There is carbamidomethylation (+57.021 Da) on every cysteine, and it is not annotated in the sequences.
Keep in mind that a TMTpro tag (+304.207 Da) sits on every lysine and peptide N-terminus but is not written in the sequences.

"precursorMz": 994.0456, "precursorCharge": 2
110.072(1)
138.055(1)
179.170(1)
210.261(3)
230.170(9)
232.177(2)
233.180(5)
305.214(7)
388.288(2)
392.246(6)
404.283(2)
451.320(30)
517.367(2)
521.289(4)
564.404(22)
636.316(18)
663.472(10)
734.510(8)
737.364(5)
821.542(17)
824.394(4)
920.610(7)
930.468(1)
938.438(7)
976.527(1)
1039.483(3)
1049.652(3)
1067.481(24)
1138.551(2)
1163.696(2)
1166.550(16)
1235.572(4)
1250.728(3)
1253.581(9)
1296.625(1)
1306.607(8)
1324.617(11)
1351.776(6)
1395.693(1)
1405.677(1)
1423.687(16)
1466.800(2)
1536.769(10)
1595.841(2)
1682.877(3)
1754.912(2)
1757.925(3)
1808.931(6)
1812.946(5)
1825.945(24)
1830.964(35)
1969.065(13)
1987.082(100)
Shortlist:
#1 SEDTSNEVSAVLK	0.99
Modifications: only the fixed ones
Monoisotopic mass: 1986.0766 Da
Matched intensity: 75%
Bonds covered: 12 of 12
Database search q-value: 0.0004
Source protein: protein kinase C (PKN1, A0A9F5N1V3)
Location: 390-402
Organism: Python bivittatus
Precursor neutral mass: 1986.077 Da
Peak identities:
m/z 305.21: cleaved tag
m/z 392.25: b1
m/z 451.32: y1
m/z 521.29: b2
m/z 564.40: y2
m/z 636.32: b3
m/z 663.47: y3
m/z 734.51: y4
m/z 737.36: b4
m/z 821.54: y5
m/z 824.39: b5
m/z 920.61: y6
m/z 938.44: b6
m/z 1039.48: a7
m/z 1049.65: y7
m/z 1067.48: b7
m/z 1138.55: a8
m/z 1163.70: y8
m/z 1166.55: b8
m/z 1235.57: b9-H2O
m/z 1250.73: y9
m/z 1253.58: b9
m/z 1296.63: a10
m/z 1306.61: b10-H2O
m/z 1324.62: b10
m/z 1351.78: y10
m/z 1395.69: a11
m/z 1405.68: b11-H2O
m/z 1423.69: b11
m/z 1466.80: y11
m/z 1536.77: b12
m/z 1595.84: y12
m/z 1987.08: precursor

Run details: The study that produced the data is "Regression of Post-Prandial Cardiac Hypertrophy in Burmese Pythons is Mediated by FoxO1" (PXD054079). Sample origin: Python bivittatus. Experimental condition: material: heart ventricle tissue; mixed: pooled feeding timepoints (TMT multiplex). Digestion was done with trypsin. Data acquired on Q Exactive HF-X. Peaks come from MaxQuant's processed lists, in which most multiply charged fragments are given as 1+.